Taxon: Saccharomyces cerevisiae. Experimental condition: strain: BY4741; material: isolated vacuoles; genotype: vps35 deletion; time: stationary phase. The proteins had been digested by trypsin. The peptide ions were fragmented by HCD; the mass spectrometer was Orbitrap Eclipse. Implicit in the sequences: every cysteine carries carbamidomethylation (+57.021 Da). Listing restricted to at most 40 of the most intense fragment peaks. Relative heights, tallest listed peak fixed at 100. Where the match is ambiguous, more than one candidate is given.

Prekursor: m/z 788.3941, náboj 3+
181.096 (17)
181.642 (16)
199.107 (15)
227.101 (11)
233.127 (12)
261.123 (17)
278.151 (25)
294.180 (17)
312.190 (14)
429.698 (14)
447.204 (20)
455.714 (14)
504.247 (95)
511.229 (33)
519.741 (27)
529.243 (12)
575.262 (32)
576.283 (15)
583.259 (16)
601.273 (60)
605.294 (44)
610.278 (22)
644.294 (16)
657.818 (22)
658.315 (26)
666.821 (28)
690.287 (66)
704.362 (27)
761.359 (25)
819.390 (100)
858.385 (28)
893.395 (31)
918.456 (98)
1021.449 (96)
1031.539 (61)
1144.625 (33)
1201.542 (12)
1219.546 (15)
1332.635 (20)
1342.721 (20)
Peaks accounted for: 278.151 = y2; 504.247 = y4; 605.294 = y5; 704.362 = y6; 819.390 = y7; 918.456 = y8; 1031.539 = y9; 1144.625 = y10; 1342.721 = y12; 261.123 = b2; 583.259 = b5; 893.395 = b7; 447.204 = b7++; 1021.449 = b8; 511.229 = b8++; 1219.546 = b10; 610.278 = b10++; 1332.635 = b11; 666.821 = b11++; 1201.542 = b10-H2O; 601.273 = b10-H2O++; 657.818 = b11-H2O++; 233.127 = a2; 181.096 = internal-PT-H2O; 199.107 = internal-PT; 227.101 = internal-PE; 294.180 = internal-PTL-H2O; 312.190 = internal-PTL; 658.315 = b11-H2O++ iso1
Match: YPQGHYFQPTLLVDVTPEMK
Conf.: 99%
Chemical formula: C110H163N25O31S
Precursor error: -2.7 ppm
Intensity explained: 79%